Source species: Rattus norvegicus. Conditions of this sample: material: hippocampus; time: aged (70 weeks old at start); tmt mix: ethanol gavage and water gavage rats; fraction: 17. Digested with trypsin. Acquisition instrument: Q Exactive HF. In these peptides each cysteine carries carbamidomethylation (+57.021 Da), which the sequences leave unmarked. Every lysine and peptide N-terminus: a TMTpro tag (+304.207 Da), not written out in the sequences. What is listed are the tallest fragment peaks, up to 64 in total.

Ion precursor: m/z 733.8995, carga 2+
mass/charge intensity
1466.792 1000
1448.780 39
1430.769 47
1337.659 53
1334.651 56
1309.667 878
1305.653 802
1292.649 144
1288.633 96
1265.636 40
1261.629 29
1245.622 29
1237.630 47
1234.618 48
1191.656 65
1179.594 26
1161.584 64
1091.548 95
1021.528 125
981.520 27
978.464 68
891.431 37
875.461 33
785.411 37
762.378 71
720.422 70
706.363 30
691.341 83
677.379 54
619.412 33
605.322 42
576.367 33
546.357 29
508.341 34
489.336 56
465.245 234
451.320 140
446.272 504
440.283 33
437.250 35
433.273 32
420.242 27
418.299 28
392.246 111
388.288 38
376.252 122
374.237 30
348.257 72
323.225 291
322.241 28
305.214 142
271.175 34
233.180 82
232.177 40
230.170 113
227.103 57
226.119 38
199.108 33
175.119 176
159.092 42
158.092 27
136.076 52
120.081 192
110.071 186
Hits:
1. ALSGSWDGTLR, probability 0.99
Formula: C58[13C]7H104N16[15N]2O20
Monoisotopic mass: 1465.7850 Da
Species: Rattus norvegicus
Precursor neutral mass: 1465.784 Da
Residues the ladder does not order: G4-S5, W6-D7, G8-T9
What each peak is:
175.12: y(1) +R
446.27: y(4) +GTL
891.43: y(8)
978.46: y(9) +S
1091.55: y(10) +L
376.25: b(1) +A
489.34: b(2) +L
576.37: b(3) +S
720.42: b(5) +GS
1021.53: b(7) +WD
1179.59: b(9) +GT
158.09: y(1)-NH3
271.18: y(2)-NH3
1161.58: b(9)-H2O
348.26: a(1)
1466.79: precursor
159.09: Imm-W
305.21: intact tag